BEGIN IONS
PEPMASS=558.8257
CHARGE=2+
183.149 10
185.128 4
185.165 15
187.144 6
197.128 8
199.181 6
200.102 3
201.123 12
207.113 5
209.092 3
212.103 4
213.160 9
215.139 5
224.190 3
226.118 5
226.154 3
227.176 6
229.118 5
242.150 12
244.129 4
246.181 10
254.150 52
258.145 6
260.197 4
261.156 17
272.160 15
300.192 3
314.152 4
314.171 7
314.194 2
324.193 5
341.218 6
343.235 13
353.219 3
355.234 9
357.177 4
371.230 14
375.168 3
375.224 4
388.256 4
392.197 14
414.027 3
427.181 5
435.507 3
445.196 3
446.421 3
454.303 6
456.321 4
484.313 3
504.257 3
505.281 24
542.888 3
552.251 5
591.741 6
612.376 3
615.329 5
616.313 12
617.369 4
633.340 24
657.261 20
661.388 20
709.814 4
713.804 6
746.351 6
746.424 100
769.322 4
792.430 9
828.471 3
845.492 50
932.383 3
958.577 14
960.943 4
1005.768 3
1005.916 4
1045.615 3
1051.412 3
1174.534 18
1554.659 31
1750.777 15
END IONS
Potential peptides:
  ASLVLQLMNK | 99%
Modified residues: none | Theoretical neutral mass: 1115.6373 Da | Matched intensity: 59% | Cleavages seen: 8 of 9 | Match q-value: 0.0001 | Source protein: Dynamin-related protein DNM1 (DNM1, P54861) | Position in protein: 365-374 | Measured neutral mass: 1115.637 Da | Order taken from the database: N9-K10
Fragment ions: 185.165: LV-CO internal; 201.123: SL internal; 213.160: LV internal; 242.150: LQ internal; 244.129: y2-NH3; 254.150: b3-H2O; 261.156: y2; 272.160: b3; 300.192: SLV internal; 341.218: VLQ internal; 343.235: a4; 353.219: b4-H2O; 355.234: LQL internal; 371.230: b4; 375.168: y3-NH3; 392.197: y3; 454.303: LVLQ internal; 456.321: a5; 484.313: b5; 505.281: y4; 612.376: b6; 616.313: y5-NH3; 633.340: y5; 746.424: y6; 828.471: y7-NH3; 845.492: y7; 958.577: y8; 1045.615: y9

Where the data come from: The origin of the sample is Saccharomyces cerevisiae. Sample details: material: affinity pull-down eluate. Protein digestion was performed with trypsin. The peptides were measured on Orbitrap Fusion Lumos. Processing: isotope clusters collapsed and converted to charge 1; other peaks left as measured.